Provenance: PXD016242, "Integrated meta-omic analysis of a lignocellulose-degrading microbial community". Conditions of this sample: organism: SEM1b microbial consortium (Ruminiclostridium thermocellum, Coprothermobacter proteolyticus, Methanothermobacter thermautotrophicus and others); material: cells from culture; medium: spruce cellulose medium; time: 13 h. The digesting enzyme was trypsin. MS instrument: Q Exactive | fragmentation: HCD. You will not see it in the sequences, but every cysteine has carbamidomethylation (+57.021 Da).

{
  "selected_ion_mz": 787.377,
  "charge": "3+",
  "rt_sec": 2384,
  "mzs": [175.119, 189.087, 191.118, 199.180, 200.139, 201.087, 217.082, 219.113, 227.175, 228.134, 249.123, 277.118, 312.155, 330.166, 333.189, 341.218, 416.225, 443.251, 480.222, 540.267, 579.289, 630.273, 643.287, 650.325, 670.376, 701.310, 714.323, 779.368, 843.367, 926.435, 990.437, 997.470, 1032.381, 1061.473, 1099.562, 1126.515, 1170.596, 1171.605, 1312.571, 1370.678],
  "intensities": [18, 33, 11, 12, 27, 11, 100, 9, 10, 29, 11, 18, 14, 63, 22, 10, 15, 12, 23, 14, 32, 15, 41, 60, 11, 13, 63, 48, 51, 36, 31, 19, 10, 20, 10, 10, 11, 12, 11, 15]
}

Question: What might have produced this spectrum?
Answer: SELLNLADKDAEAFEAYM(+15.99)SAR - confident, 99%

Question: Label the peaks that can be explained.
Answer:
y1: 175.119
a2: 189.087
internal AF-28: 191.118
internal LL-28: 199.180
internal LN-28: 200.139
internal AE: 201.087
b2: 217.082
internal AF: 219.113
internal LL: 227.175
internal LN: 228.134
internal FE-28: 249.123
internal FE: 277.118
b3-18: 312.155
b3: 330.166
y3: 333.189
internal LLN: 341.218
y4-64: 416.225
b4: 443.251
y4: 480.222
b5-17: 540.267
y5-64: 579.289
y5: 643.287
b12(2+): 650.325
b6: 670.376
y6: 714.323
y7-64: 779.368
y7: 843.367
y8-64: 926.435
y8: 990.437
y9-64: 997.470
y9: 1061.473
b10: 1099.562
y10-64: 1126.515
b11: 1170.596
b11 13C: 1171.605
b13: 1370.678

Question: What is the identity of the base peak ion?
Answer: m/z 217.082, ion b2, the first 2 residues (SE), charge 1+.

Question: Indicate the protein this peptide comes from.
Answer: Methenyltetrahydrofolate cyclohydrolase (COPRO5265_0481, B5Y7U3, Coprothermobacter proteolyticus), residues 66 to 86.